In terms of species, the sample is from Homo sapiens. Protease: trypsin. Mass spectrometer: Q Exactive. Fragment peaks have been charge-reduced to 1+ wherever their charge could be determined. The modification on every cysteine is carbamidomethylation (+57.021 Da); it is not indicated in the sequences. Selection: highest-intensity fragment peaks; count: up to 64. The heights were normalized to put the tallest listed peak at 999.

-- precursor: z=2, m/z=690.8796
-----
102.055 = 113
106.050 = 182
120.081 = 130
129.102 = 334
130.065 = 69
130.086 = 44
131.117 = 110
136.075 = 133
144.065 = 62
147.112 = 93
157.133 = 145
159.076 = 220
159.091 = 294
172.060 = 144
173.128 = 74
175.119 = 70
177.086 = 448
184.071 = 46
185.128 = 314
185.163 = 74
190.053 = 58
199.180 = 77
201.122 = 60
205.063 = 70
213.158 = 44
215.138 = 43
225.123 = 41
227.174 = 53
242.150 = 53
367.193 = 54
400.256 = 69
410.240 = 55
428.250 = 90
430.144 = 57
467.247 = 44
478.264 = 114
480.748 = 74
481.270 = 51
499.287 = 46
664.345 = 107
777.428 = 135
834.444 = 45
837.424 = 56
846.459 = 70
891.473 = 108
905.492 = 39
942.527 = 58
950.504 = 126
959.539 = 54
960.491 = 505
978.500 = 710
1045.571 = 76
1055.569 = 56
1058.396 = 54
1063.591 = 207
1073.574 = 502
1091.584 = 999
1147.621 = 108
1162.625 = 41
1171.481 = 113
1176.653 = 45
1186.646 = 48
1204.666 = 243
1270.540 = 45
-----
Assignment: KYSVWIGGSILAS
Posterior probability: 99%
Matched intensity: 67% | Bond coverage: 9 of 12 | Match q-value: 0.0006 | Neutral mass: 1379.745 Da | Order not shown by the fragments: K1-V4
Assigned peaks:
1091.58,b(10)
978.50,b(9)
960.49,b(9)-H2O
1073.57,b(10)-H2O
177.09,y(2)
185.13,int(LA)
159.09,imm. W
1204.67,b(11)
159.08,y(2)-H2O
1063.59,a(10)
106.05,y(1)
157.13,int(LA-CO)
777.43,b(6)
136.08,imm. Y
950.50,a(9)
478.26,b(4)
891.47,b(8)
664.35,b(5)
199.18,int(IL-CO)
480.75,b(9)-H2O(2+)
173.13,int(SI-CO)
201.12,int(SI)
227.17,int(IL)
1186.65,b(11)-H2O
834.44,b(7)